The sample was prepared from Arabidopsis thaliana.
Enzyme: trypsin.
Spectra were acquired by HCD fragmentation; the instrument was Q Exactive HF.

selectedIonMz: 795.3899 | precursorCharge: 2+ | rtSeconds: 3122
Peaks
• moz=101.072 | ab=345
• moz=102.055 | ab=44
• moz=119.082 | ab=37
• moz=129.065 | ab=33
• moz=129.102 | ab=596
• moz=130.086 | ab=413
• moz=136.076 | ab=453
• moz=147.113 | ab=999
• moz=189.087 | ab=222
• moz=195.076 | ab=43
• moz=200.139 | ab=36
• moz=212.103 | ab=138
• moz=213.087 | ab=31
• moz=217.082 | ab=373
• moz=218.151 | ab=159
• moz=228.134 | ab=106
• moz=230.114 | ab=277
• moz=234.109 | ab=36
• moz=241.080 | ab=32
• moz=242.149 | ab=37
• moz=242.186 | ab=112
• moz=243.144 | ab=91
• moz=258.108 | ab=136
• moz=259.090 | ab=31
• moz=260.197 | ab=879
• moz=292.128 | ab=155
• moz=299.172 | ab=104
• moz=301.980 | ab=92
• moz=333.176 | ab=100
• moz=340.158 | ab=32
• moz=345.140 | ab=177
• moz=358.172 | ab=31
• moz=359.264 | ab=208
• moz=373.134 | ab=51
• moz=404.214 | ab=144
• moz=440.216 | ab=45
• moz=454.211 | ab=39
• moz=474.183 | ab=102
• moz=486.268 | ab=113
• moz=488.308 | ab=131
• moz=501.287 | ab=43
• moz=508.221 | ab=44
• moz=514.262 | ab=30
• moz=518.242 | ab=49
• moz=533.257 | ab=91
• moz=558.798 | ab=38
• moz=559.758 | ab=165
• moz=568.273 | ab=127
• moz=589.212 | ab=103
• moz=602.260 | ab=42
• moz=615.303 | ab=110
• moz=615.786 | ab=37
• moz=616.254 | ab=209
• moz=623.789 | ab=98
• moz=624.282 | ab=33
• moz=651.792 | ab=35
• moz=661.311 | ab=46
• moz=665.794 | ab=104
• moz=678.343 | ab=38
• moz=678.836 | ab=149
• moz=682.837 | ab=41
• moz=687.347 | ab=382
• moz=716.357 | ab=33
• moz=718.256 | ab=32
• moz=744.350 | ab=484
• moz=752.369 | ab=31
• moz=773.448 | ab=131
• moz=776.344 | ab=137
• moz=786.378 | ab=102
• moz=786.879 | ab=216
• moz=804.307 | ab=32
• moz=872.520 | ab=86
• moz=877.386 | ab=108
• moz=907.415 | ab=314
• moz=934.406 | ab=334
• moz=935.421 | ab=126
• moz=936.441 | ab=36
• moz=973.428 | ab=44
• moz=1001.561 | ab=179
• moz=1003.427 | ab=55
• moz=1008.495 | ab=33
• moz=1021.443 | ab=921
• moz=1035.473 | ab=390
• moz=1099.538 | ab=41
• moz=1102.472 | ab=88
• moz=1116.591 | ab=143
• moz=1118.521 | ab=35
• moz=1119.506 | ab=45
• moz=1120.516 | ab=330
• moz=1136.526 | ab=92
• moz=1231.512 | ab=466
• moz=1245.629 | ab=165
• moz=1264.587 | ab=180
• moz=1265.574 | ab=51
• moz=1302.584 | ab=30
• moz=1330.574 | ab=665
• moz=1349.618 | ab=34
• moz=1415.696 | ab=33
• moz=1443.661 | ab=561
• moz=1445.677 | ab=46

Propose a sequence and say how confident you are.
SEQEDEVREEVLK
Assignment confidence: near certain
Other contenders: none found

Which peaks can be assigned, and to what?
mz,ion
147.11,y1
260.20,y2
1330.57,b11
129.10,y1-18
1443.66,b12
1231.51,b10
130.09,y1-17
687.35,y11^2
217.08,b2
101.07,imm. Q
230.11,int(EQ-28)
189.09,a2
786.88,precursor-17^2
616.25,b10^2
359.26,y3
1001.56,y8
345.14,b3
1245.63,y10
678.84,y11-17^2
1116.59,y9
258.11,int(EQ)
773.45,y6
488.31,y4
242.19,y2-18
665.79,b11^2
589.21,b5
786.38,precursor-18^2
474.18,b4
1102.47,b9
872.52,y7
373.13,int(QED)
973.43,b8
102.06,imm. E
501.29,y8^2
558.80,y9^2
678.34,y11-18^2
718.26,b6
241.08,int(EE-18)
259.09,int(EE)
514.26,int(EVRE)
1302.58,a11
Probable second peptide in the scan: SRLEEEYQTQVSGTDQEADAK, 3+, precursor 795.36. Ions: y2 218.15, y3 333.18, y4 404.21, b4 486.27, y5 533.26, y6 661.31, b6 744.35, y7 776.34, y8 877.39, b7 907.42, y9 934.41, y10 1021.44, b8 1035.47, y11 1120.52, b9 1136.53, b10 1264.59, y13 1349.62